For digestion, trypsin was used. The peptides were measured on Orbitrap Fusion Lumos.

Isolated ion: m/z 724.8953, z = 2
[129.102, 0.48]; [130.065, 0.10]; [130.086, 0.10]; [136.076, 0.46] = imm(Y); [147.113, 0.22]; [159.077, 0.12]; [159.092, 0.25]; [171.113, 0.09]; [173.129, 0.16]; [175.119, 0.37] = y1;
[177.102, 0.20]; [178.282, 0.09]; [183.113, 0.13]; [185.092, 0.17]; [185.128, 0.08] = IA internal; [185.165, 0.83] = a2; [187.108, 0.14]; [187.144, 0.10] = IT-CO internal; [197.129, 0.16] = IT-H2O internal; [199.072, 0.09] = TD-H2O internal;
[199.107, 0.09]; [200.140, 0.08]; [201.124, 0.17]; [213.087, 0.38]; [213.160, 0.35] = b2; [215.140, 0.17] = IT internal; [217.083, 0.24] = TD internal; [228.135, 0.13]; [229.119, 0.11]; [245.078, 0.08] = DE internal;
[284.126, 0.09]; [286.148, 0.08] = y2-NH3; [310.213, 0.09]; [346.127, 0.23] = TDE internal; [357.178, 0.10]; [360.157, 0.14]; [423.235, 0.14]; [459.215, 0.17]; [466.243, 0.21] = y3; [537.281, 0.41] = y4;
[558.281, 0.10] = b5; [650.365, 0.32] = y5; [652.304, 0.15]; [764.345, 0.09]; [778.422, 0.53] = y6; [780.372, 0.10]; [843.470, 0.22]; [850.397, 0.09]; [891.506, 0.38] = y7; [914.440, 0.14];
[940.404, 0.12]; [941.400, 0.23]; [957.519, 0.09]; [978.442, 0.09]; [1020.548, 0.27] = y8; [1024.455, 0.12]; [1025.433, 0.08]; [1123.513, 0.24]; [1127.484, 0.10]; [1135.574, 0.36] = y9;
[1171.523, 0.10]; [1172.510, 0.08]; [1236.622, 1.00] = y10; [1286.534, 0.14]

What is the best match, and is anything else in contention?
VITDELQIAYQR (0.99)

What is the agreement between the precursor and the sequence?
Calculated m/z: 724.8908; error: +6.2 ppm.

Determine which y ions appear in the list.
y1, y3, y4, y5, y6, y7, y8, y9 and y10.